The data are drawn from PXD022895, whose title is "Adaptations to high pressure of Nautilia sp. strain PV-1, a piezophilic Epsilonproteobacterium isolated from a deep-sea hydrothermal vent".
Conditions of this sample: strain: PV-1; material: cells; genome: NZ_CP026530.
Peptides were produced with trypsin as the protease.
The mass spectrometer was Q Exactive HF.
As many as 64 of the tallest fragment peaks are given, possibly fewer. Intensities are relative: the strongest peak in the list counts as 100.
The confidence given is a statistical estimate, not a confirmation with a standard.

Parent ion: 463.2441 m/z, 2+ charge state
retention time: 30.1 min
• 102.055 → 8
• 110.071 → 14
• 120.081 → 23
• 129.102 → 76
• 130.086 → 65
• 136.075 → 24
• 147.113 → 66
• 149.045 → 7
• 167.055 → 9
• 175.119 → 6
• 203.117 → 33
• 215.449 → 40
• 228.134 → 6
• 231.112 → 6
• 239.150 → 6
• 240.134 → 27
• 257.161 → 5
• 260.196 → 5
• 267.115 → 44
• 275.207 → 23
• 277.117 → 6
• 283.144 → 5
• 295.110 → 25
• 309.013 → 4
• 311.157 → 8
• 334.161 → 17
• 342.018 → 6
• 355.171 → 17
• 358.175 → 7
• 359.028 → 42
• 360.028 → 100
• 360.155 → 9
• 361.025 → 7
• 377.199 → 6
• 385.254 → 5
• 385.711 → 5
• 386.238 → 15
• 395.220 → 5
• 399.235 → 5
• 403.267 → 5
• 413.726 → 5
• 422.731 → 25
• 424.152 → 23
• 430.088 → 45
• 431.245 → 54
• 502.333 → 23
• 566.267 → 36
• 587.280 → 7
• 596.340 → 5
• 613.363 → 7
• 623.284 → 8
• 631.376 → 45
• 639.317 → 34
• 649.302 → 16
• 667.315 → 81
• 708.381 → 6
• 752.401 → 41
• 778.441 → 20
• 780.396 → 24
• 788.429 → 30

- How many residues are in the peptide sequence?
  Number of residues: 7.

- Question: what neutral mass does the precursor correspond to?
  The neutral mass is 924.474 Da, from (m/z − 1.00728) × 2.

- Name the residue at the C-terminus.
  K, lysine.

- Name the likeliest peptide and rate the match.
  M[Oxidation]FEVQKK
Probability: 0.99

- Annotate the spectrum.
  102.055 imm E
120.081 imm F
129.102 y1-H2O
130.086 y1-NH3
147.113 y1
231.112 b2-CH4SO
267.115 a2
275.207 y2
295.110 b2
360.155 b3-CH4SO
385.254 y3-H2O
386.238 y3-NH3
403.267 y3
424.152 b3
431.245 prec-CH4SO++
502.333 y4
587.280 b5-CH4SO
613.363 y5-H2O
631.376 y5
778.441 y6

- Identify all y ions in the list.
  y1, y2, y3, y4, y5 and y6.